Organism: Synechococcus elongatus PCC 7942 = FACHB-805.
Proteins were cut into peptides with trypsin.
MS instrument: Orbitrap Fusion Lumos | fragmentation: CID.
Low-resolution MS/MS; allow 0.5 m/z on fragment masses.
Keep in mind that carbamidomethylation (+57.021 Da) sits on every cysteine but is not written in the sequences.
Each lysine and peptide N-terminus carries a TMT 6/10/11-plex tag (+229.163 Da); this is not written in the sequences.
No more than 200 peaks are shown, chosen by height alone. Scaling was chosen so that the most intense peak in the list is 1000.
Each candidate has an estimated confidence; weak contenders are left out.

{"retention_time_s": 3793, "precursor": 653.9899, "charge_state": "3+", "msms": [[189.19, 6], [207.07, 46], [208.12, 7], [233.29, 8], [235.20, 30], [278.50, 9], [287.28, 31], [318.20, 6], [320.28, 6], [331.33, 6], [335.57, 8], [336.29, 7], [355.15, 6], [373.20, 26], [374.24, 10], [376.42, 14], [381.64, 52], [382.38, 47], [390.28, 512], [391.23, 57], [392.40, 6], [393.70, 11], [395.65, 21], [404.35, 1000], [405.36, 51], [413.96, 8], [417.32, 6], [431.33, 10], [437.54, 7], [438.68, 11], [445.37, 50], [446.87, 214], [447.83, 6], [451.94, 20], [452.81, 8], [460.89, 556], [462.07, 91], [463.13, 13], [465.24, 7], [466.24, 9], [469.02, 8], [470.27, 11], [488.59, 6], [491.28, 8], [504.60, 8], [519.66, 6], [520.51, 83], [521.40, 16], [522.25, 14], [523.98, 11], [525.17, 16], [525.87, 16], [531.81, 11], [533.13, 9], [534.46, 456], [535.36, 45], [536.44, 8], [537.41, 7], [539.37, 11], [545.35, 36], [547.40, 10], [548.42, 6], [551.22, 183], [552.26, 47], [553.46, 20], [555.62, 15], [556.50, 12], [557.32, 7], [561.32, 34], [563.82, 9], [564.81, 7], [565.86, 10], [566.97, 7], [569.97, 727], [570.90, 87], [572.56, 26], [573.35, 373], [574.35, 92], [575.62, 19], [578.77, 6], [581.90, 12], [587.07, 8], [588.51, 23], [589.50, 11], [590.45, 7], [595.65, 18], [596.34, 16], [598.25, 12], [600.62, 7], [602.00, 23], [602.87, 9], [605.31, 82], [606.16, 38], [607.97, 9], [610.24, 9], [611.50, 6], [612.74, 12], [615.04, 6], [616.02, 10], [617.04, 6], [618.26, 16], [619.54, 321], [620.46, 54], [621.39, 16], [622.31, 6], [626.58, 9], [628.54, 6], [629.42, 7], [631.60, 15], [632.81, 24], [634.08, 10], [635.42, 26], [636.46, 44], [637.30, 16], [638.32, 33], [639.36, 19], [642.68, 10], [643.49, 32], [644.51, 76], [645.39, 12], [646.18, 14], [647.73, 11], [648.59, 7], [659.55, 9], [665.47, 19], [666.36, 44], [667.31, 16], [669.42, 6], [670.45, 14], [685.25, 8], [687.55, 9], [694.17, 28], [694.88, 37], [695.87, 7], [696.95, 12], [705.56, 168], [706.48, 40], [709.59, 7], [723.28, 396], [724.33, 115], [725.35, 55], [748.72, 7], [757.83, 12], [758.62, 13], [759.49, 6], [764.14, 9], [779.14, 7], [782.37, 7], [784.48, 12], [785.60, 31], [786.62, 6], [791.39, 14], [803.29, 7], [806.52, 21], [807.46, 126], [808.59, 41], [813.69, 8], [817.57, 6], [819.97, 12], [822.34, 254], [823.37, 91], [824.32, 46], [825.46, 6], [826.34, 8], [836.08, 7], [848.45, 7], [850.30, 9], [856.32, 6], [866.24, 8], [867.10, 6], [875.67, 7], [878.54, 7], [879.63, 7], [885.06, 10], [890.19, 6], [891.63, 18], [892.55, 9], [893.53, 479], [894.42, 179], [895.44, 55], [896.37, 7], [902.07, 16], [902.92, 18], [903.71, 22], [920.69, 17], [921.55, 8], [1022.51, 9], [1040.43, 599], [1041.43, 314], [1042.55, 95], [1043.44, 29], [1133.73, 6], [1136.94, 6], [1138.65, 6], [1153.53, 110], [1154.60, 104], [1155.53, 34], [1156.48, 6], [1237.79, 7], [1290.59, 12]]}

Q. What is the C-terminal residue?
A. Arginine [R].

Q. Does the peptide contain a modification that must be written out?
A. Negative.

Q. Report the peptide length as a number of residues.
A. Length: 15 residues.

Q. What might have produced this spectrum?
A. TNQPHIFAVGDCTDR
Probability: 99%

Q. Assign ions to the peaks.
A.
404.35,b(5) 2+
569.97,b(8) 2+
1040.43,y(9)
460.89,b(6) 2+
893.53,b(14) 2+ or y(8)
534.46,b(7) 2+
723.28,y(6)
573.35,b(3)
619.54,b(9) 2+
1041.43,y(9) 13C
822.34,y(7)
551.22,y(4)
705.56,b(11) 2+
807.46,b(5)
724.33,y(6) 13C
1153.53,y(10)
574.35,b(3) 13C
823.37,y(7) 13C
520.51,y(9) 2+
445.37,b(2)
552.26,y(4) 13C
666.36,y(5)
808.59,b(5) 13C
545.35,a(3)
785.60,b(12) 2+
373.20,y(3)-H2O
667.31,y(5) 13C

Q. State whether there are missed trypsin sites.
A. None.

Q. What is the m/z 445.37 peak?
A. mz=445.37; ion=b(2); description=the first 2 residues (TN), charge 1+

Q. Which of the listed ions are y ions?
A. y4, y5, y6, y7, y9 and y10.